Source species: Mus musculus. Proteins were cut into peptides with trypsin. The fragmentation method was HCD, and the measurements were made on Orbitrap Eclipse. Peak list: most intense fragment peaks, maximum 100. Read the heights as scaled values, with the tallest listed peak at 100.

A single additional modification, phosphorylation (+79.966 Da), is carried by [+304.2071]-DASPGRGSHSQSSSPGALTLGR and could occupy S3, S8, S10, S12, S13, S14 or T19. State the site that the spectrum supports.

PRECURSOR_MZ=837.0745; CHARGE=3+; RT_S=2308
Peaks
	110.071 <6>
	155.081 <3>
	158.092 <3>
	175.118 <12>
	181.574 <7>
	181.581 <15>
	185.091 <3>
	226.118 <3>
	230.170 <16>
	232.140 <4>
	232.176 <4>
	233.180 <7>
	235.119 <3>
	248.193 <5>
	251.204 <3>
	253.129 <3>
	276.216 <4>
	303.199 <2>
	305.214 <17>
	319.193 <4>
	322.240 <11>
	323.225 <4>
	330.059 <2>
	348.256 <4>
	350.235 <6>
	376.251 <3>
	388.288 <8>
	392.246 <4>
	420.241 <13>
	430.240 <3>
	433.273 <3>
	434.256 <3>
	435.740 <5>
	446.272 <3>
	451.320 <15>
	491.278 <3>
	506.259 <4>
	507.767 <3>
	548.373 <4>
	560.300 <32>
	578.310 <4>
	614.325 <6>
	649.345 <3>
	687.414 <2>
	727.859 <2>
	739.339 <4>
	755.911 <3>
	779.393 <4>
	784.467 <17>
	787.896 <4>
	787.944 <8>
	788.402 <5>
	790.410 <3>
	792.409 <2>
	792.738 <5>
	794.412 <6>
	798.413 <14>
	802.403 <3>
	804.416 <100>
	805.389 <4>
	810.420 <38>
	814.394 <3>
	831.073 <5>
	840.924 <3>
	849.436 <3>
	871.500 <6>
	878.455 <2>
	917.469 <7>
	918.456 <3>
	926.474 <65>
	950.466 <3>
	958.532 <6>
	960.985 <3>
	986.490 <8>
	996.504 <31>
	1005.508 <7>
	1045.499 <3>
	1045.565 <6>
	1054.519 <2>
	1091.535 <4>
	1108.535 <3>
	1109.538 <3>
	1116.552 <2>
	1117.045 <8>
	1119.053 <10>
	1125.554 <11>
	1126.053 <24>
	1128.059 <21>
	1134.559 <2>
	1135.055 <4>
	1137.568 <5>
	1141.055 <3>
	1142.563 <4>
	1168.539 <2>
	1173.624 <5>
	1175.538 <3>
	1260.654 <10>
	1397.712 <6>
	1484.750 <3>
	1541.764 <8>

Modification at S3 explains y17^2 at 849.436, y19^2 at 926.474 and y16 at 1541.764; modification at S8 does not. The ion evidence from y19^2 at 926.474, y13 at 1260.654 and y16 at 1541.764 matches a modified S3 and not a modification on S10. Modification at S3 explains y19^2 at 926.474, y13 at 1260.654 and y16 at 1541.764; modification at S12 does not. It is on S3, making the peptide [+304.2071]-DAS[+79.9663]PGRGSHSQSSSPGALTLGR.

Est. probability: 99%
Identified fragments: y1 175.12; y2 232.14; y4 446.27; y7 687.41; y8 784.47; y9 871.50; y10 958.53; y11 1045.57; y12 1173.62; y13 1260.65; y14 1397.71; y15 1484.75; y16 1541.76; y17^2 849.44; y19^2 926.47; y21^2 1045.50; b1 420.24; b2 491.28; y1-17 158.09; y12-18^2 578.31; y17-17^2 840.92; y19-18^2 917.47; y20-98^2 960.99; y21-98^2 996.50; b3-98 560.30; b6-98^2 435.74; b8-98^2 507.77; b14-98^2 814.39; a1 392.25; p-98^3 804.42; p-18^3 831.07; internal-PG 155.08; internal-SP 185.09; internal-PGA 226.12; imm H 110.07; intact tag 305.21